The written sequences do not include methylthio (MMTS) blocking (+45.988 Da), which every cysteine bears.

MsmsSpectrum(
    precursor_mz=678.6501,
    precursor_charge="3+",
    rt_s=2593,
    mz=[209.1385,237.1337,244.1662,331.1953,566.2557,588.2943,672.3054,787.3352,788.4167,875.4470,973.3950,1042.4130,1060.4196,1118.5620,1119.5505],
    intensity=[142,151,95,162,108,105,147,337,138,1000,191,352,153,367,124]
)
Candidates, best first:
1. RANSNEDGESVSSIQESPK, probability 0.99
Formula: C80H132N26O36; Calculated mass: 2032.9298 Da; Matched intensity: 75%; Backbone bonds with an ion: 9 of 18; Protein: EH domain-containing and endocytosis protein 1 (EDE1, P34216); Location: 1084-1102; Species: Saccharomyces cerevisiae; Neutral mass: 2032.928 Da
Identified fragments: y(2)+ = 244.17 | y(3)+ = 331.20 | y(5)+ = 588.29 | b(6)+ = 672.31 | b(7)+ = 787.34 | y(7)+ = 788.42 | y(8)+ = 875.45 | b(9)+ = 973.40 | b(10)-H2O+ = 1042.41 | b(10)+ = 1060.42

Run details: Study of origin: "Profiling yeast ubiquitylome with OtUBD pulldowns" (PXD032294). The origin of the sample is Saccharomyces cerevisiae. Recorded for this sample: material: whole cell lysate, affinity pulldown eluate; medium: YPD; time: mid-exponential phase. The proteins were cleaved with trypsin. Note that the instrument was Q Exactive.